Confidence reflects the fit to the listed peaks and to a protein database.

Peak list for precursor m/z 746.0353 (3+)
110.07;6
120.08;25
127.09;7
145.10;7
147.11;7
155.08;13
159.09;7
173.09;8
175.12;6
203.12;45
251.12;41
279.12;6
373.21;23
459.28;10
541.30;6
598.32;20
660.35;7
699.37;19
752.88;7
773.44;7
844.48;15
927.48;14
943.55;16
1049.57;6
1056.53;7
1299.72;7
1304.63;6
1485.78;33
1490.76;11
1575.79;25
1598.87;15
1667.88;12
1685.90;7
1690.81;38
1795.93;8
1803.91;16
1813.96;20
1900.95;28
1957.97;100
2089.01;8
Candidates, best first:
1. FMGPLDASIAWSESGLDGARR	0.99
Mods: none
Calculated mass: 2235.0743 Da
Error: +4.4 ppm
Matched intensity: 51%
Backbone bonds with an ion: 10 of 20
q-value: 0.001
Protein match: Leucine--tRNA ligase (leuS, P36430)
Cleavage: one end was not made by the enzyme
Residues the ladder does not order: S8-I9, A10-D17, G18-R20
Fragment ions: 120.08 is imm. F, 127.09 is int GP-CO, 155.08 is int GP, 159.09 is imm. W, 175.12 is y1, 251.12 is a2, 279.12 is b2, 459.28 is y4, 752.88 is y14++, 1304.63 is y12, 1575.79 is y15, 1690.81 is y16, 1803.91 is y17, 1900.95 is y18, 1957.97 is y19, 2089.01 is y20

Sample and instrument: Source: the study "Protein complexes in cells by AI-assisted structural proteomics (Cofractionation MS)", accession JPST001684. Sample species: Bacillus subtilis subsp. subtilis str. 168. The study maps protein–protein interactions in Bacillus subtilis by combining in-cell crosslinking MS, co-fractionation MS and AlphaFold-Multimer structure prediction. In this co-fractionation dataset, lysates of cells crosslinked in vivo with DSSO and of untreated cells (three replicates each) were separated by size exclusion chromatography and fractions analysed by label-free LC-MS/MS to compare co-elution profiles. Conditions of this sample: strain: 168. Peptides were produced with trypsin as the protease. The mass spectrometer was Q Exactive.